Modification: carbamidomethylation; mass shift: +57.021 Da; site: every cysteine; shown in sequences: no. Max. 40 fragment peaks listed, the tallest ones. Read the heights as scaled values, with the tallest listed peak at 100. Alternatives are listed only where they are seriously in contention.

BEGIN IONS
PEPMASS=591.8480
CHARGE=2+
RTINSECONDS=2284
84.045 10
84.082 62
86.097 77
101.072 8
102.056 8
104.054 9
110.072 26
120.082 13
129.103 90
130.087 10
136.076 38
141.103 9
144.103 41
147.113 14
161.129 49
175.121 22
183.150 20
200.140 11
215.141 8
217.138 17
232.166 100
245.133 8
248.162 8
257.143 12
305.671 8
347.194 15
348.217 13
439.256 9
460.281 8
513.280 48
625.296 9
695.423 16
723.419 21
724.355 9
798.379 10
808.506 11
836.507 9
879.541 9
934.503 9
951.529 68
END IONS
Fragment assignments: none made
Candidate: unassigned
Observed mass: 1181.681 Da

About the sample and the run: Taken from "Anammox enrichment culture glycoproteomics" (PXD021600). The study's record names Candidatus Kuenenia stuttgartensis and Candidatus Brocadia sapporoensis. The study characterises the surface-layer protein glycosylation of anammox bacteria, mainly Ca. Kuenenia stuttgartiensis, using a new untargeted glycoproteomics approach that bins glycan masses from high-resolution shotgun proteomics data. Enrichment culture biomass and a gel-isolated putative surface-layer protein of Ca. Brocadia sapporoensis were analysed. The sample: material: enrichment culture biomass. The proteins were cleaved with trypsin. Setup: Q Exactive, HCD.